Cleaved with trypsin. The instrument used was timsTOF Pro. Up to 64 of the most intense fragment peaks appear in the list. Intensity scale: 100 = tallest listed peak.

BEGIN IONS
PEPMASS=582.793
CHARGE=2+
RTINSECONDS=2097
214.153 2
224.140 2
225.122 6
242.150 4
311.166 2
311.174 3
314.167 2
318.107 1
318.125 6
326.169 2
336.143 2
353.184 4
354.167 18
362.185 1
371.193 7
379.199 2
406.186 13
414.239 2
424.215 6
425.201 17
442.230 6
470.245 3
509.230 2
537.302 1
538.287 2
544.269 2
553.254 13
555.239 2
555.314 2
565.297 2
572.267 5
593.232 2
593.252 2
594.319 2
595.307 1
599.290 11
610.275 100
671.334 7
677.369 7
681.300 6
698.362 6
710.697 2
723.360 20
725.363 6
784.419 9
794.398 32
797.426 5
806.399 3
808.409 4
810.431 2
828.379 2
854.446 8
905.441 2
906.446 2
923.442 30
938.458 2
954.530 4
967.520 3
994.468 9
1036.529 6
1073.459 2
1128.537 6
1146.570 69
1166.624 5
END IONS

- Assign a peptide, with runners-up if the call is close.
  QLEALGFAC[Carbamidomethyl]R
ID confidence: 99%
Other possibilities: nothing close

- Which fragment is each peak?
  610.275 → y5
794.398 → y7
923.442 → y8
723.360 → y6
354.167 → b3-NH3
425.201 → b4-NH3
406.186 → y3
553.254 → y4
371.193 → b3
442.230 → b4
424.215 → b4-H2O
1036.529 → y9
318.125 → y2-NH3
225.122 → b2-NH3
353.184 → b3-H2O
242.150 → b2
593.252 → y5-NH3
538.287 → b5-NH3
594.319 → b6-H2O
214.153 → a2
555.314 → b5
224.140 → b2-H2O
362.185 → y6²⁺
537.302 → b5-H2O
595.307 → b6-NH3

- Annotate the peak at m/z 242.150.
  At m/z 242.150 the ion is b2, which denotes the first 2 residues (QL), charge 1+.

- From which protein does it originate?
  Succinyl-diaminopimelate desuccinylase (dapE, B8GYE7), residues 40 to 49.